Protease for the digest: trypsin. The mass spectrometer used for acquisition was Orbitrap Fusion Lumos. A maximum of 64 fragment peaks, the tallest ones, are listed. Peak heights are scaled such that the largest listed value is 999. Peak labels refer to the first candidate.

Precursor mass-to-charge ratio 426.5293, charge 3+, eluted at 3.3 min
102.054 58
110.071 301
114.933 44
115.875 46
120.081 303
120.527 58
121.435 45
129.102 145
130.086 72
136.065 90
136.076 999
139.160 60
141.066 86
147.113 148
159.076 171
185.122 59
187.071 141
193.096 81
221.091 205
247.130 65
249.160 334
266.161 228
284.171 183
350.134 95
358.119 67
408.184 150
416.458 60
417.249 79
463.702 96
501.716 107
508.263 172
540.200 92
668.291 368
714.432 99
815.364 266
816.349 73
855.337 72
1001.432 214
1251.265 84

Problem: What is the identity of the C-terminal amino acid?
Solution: Residue: lysine (K).

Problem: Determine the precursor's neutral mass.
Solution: It comes to 1276.566 Da, via (m/z − 1.00728) × 3.

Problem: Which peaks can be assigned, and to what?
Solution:
  102.054 Imm-E
  110.071 Imm-H
  120.081 Imm-F
  129.102 y1-18
  130.086 y1-17
  136.076 Imm-Y
  147.113 y1
  159.076 internal GE-28
  187.071 internal GE
  193.096 internal YG-28
  221.091 internal YG
  249.160 a2
  266.161 y2-18
  284.171 y2
  350.134 internal YGE
  408.184 y6^2
  463.702 y7-18^2
  508.263 y4
  668.291 y5
  815.364 y6
  1001.432 y8

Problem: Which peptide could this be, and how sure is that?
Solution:
* IYGEFC[Carbamidomethyl]SHHK | 99%